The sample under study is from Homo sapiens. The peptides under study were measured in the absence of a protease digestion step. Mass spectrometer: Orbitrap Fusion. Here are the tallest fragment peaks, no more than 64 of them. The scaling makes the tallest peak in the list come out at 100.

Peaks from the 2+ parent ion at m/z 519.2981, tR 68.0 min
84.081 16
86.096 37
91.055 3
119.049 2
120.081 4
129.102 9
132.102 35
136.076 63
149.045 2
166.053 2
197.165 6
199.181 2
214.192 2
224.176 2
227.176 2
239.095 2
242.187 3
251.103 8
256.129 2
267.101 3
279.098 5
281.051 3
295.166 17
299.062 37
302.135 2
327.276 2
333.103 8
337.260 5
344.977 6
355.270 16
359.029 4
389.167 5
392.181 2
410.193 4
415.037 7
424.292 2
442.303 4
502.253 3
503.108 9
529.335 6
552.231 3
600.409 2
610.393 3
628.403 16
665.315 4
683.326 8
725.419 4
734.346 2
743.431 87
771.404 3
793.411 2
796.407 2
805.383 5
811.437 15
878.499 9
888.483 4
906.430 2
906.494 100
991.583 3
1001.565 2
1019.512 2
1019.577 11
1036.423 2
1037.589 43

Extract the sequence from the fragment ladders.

Given a precursor m/z of 519.2981 and a charge of 2+, the neutral mass equals 1036.582 Da.

y series, reading in from the C-terminus, initial value water plus a proton (19.018):
y1 132.102: +113.084 = L/I
y2 295.166: +163.064 = Y
y3 410.193: +115.027 = D
y(n) 683.326: +273.133 = an unresolved gap
y(n) 796.407: +113.081 = L/I
Subtracting the last y ion from MH+: 241.18 = a gap, perhaps K + L/I

From a start of one proton (1.007), the b ions read from the N-terminal end:
b2 242.187: +241.180 = a gap, perhaps K + L/I
b3 355.270: +113.083 = L/I
b4 442.303: +87.033 = S
b5 529.335: +87.032 = S
b6 628.403: +99.068 = V
b7 743.431: +115.028 = D
b8 906.494: +163.063 = Y
(MH+ - H2O) less the final b ion: 113.08 = L/I

That gives <gap 241.180>LSSVDYL; these steps do not settle the rest. L = Leu or Ile.

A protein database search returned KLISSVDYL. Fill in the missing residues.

- KL: calculated 241.179, observed 241.180
Its calculated mass is 1036.580 Da, and the precursor gives 1036.582.

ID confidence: 99%
Marked peaks:
84.081 → imm(K-NH3)
86.096 → imm(L/I)
132.102 → y1
136.076 → imm(Y)
199.181 → internal-LI-CO
214.192 → a2
224.176 → b2-H2O
227.176 → internal-LI
242.187 → b2
251.103 → internal-DY-CO
279.098 → internal-DY
295.166 → y2
302.135 → internal-SVD
327.276 → a3
337.260 → b3-H2O
355.270 → b3
389.167 → internal-SSVD
392.181 → y3-H2O
410.193 → y3
424.292 → b4-H2O
442.303 → b4
529.335 → b5
600.409 → a6
610.393 → b6-H2O
628.403 → b6
665.315 → y6-H2O
683.326 → y6
725.419 → b7-H2O
743.431 → b7
796.407 → y7
878.499 → a8
888.483 → b8-H2O
906.494 → b8
1037.589 → precursor